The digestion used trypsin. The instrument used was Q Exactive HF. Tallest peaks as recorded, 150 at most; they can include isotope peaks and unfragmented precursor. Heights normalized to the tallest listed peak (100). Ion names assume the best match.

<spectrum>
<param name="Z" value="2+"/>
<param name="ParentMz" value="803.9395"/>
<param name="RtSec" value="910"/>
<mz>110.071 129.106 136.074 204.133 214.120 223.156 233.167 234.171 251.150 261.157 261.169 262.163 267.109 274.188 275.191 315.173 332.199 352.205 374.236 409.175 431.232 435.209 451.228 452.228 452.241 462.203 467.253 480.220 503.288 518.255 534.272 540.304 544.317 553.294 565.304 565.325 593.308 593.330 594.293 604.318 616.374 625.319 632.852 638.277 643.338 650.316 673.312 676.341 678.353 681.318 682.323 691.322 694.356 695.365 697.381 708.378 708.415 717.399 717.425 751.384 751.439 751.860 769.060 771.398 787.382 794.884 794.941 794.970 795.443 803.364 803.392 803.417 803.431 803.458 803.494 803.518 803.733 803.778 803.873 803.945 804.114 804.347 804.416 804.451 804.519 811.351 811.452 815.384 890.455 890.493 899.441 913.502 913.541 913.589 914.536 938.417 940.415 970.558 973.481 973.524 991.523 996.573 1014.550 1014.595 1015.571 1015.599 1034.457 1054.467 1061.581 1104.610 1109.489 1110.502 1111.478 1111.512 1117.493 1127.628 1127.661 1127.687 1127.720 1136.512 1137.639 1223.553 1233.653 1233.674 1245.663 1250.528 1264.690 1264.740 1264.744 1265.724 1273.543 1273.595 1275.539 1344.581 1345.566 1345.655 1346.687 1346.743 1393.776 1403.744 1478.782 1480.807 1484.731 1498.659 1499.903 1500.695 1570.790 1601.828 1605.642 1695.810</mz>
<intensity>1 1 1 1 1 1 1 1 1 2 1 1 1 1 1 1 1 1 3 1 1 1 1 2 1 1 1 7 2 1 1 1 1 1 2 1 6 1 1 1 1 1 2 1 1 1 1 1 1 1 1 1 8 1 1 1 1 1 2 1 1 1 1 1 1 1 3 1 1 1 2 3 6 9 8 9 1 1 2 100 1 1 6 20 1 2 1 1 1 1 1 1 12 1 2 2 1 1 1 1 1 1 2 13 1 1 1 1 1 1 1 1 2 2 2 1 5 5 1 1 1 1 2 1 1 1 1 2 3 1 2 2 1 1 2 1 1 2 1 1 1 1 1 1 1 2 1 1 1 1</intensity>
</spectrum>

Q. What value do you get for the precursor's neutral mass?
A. Take the m/z, subtract 1.00728, multiply what remains by 2, and you get 1605.864 Da.

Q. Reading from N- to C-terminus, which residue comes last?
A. K = lysine.

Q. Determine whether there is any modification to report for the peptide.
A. None to report.

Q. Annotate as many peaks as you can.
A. 204.13 y2, 261.16 y3, 374.24 y4, 503.29 y5, 616.37 y6, 717.43 y7, 913.54 y9, 1014.60 y10, 1127.66 y11, 1264.74 y12, 1393.78 y13, 697.38 y13^2, 214.12 b3, 480.22 b5, 593.31 b6, 694.36 b7, 890.46 b9, 991.52 b10, 1104.61 b11, 1233.65 b12, 1346.74 b13, 1403.74 b14, 996.57 y10-18, 462.20 b5-18, 676.34 b7-18, 973.52 b10-18, 452.23 a5, 794.94 prec-18^2, 803.95 prec^2, 223.16 internal HL-28, 251.15 internal HL, 267.11 internal EH, 540.30 internal PVTLE, 110.07 imm. H, 262.16 y3+i, 695.37 b7+i, 795.44 prec-18^2+i, 1015.60 y10+i

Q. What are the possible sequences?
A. AAAEHLTPVTLELGGK
ID confidence: 99%
Also possible: none

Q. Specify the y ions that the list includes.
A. y2, y3, y4, y5, y6, y7, y9, y10, y11, y12 and y13.

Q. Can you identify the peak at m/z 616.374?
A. You are looking at y6 at m/z 616.374, which corresponds to the last 6 residues (LELGGK), charge 1+.

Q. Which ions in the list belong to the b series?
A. b3, b5, b6, b7, b9, b10, b11, b12, b13 and b14.

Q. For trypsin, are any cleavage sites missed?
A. There are none.